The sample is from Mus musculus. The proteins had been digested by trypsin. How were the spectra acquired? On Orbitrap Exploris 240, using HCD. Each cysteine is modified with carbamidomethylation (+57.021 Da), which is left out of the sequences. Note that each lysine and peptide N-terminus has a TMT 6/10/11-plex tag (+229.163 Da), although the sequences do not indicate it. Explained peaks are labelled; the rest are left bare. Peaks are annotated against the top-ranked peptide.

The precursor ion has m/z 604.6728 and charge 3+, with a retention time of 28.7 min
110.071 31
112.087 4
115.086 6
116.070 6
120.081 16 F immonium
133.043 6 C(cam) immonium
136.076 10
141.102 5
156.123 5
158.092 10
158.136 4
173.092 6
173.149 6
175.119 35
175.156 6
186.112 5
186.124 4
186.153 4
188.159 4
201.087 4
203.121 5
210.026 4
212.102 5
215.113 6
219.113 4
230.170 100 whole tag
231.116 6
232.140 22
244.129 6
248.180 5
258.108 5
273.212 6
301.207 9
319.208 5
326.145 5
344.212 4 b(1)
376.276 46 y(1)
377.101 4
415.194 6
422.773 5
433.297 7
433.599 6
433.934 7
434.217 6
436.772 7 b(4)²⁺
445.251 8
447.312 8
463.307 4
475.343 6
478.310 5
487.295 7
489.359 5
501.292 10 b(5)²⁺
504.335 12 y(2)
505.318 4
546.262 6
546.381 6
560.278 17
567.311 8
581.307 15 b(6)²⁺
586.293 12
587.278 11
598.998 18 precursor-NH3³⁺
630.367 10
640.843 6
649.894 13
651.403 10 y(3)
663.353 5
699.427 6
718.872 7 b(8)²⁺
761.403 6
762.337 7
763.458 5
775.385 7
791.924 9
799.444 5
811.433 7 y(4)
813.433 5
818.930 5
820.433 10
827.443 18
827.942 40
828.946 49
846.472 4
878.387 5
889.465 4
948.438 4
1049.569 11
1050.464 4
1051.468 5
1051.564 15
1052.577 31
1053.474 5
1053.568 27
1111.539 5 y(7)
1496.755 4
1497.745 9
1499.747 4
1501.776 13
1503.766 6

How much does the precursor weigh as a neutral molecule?
That works out to 1810.997 Da: (m/z − 1.00728) × 3.

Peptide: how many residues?
Peptide length = 9 residues.

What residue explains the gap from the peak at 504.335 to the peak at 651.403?
The residue matching the gap of 147.068 is phenylalanine (F), residue mass 147.068.

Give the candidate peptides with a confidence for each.
NKGNECFQK
Estimated confidence: 99%
Also possible: nothing close